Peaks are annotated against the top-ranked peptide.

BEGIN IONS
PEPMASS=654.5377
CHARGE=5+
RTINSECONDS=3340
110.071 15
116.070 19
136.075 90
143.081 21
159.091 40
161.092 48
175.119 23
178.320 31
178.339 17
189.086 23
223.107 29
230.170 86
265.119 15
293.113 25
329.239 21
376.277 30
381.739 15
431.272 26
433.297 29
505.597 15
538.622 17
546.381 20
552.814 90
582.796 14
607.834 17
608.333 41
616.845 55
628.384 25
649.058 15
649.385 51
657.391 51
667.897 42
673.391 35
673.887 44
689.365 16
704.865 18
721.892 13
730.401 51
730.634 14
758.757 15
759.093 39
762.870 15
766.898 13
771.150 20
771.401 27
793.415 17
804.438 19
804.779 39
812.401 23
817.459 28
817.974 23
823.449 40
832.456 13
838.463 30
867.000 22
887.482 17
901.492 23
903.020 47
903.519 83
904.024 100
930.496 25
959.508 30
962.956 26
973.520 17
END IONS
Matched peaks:
y1+ +R: 175.119
y4++ +TK(+229.16)E: 381.739
y5++ +V: 431.272
y7++ +NE: 552.814
y8++ +Q: 616.845
y9++ +L: 673.391
y10++ +N: 730.401
y11++ +W: 823.449
y13++ +GV: 901.492
y15+++ +K(+229.16)D: 758.757
y16+++ +H: 804.438
b2+ +TS: 189.086
b11++: 762.870
b12++ +V: 812.401
y8-H2O++: 607.834
y8-NH3++: 608.333
y10-NH3++: 721.892
a2+: 161.092
H immonium: 110.071
Y immonium: 136.075
W immonium: 159.091
tag ion: 230.170
y9++ isotope: 673.887
y15+++ isotope: 759.093
y16+++ isotope: 804.779
Candidate peptides:
- TSYEEFTHK(+229.16)DGVWNLQNEVTK(+229.16)ER (99%)
PTMs: a TMT 6/10/11-plex tag on K9 and a TMT 6/10/11-plex tag on K21
Elemental formula: C139[13C]8H224N36[15N]2O46
Theoretical neutral mass: 3267.6566 Da
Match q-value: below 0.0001
Source protein: Pre-mRNA-processing-splicing factor 8 (PRPF8, Q6P2Q9)
Protein positions: 1202-1224
Species: Homo sapiens
Measured neutral mass: 3267.652 Da
Order taken from the database: T1-S2, Y3-T7, K9-D10, N17-E18, T20-E22

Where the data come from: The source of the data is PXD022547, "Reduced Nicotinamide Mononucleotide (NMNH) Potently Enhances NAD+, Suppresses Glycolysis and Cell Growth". Taxonomy: Homo sapiens. Sample conditions: material: cultured cells. The protease used was trypsin. Acquisition: HCD on Orbitrap Fusion Lumos.